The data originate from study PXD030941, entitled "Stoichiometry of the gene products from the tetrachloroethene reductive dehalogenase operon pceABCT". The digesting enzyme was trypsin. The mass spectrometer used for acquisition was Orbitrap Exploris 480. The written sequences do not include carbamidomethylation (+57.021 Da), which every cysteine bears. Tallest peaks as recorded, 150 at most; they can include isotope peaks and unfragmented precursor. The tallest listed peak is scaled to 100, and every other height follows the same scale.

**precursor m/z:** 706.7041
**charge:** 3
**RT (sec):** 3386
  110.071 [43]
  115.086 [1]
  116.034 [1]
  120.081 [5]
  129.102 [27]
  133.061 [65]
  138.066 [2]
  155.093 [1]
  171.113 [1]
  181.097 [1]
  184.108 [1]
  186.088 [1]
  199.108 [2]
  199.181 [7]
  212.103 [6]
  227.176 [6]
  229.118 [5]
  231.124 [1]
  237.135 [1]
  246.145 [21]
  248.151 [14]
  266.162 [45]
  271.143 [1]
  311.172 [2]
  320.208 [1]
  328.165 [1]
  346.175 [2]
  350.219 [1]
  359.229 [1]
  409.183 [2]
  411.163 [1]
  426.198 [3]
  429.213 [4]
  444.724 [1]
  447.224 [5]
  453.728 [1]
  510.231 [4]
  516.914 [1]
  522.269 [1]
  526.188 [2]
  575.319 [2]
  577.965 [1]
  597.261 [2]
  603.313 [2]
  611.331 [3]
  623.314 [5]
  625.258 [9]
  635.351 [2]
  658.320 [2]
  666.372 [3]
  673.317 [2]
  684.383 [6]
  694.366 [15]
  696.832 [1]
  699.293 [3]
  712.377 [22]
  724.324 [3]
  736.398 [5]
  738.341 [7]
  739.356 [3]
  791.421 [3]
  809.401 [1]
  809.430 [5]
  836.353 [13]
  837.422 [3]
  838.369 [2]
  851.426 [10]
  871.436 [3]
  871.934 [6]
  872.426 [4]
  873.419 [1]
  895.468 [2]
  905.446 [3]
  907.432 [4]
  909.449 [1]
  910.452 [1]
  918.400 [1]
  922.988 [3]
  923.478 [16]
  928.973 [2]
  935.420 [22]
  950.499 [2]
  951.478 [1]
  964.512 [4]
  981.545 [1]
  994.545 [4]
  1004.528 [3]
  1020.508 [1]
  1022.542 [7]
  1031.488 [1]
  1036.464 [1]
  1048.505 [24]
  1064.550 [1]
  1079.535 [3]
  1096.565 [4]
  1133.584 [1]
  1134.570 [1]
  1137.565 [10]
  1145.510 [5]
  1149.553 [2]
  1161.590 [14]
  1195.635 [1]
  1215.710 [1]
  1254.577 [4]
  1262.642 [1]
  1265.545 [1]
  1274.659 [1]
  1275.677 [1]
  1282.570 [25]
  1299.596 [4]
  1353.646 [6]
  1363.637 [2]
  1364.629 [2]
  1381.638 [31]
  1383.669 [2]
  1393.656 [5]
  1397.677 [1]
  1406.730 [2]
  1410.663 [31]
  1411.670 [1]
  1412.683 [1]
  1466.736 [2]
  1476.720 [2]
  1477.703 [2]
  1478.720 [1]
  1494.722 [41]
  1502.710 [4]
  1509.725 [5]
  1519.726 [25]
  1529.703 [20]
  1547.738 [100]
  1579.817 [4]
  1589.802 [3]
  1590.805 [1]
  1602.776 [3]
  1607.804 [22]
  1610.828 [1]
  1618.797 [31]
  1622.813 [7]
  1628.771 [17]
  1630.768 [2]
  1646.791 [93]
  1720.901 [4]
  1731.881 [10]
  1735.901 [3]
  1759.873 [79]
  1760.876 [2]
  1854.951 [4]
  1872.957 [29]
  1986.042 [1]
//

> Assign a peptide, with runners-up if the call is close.
1. HKPTFTPNVDTGDHVIIIN (0.99)

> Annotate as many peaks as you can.
110.071,imm H
116.034,y1-NH3
120.081,imm F
133.061,y1
171.113,int(PT-CO)
181.097,int(PT-H2O)
184.108,int(PN-CO)
199.108,int(PT)
199.181,int(II-CO)
212.103,int(PN)
227.176,int(II)
229.118,y2-NH3
237.135,int(HV)
246.145,y2
248.151,b2-H2O
266.162,b2
311.172,int(PNV)
328.165,int(PTF-H2O)
346.175,int(PTF)
350.219,int(HVI)
359.229,y3
409.183,int(GDHV)
411.163,int(TGDH)
426.198,int(PNVD)
447.224,int(PTFT)
453.728,b8-NH3++
611.331,b5
658.320,int(PTFTPN)
684.383,a6
694.366,b6-H2O
696.832,b13-H2O++
712.377,b6
791.421,b7-H2O
809.430,b7
871.436,b16-H2O++
871.934,b16-NH3++
923.478,b8
964.512,y9-NH3
981.545,y9
994.545,a9
1004.528,b9-H2O
1022.542,b9
1079.535,y10-NH3
1096.565,y10
1137.565,b10
1195.635,y11
1406.730,y13
1410.663,b13
1411.670,b13 M+1
1412.683,b13 M+2
1519.726,a14
1529.703,b14-H2O
1547.738,b14
1618.797,a15
1628.771,b15-H2O
1646.791,b15
1731.881,a16
1759.873,b16
1760.876,b16 M+1
1854.951,b17-H2O
1872.957,b17
1986.042,b18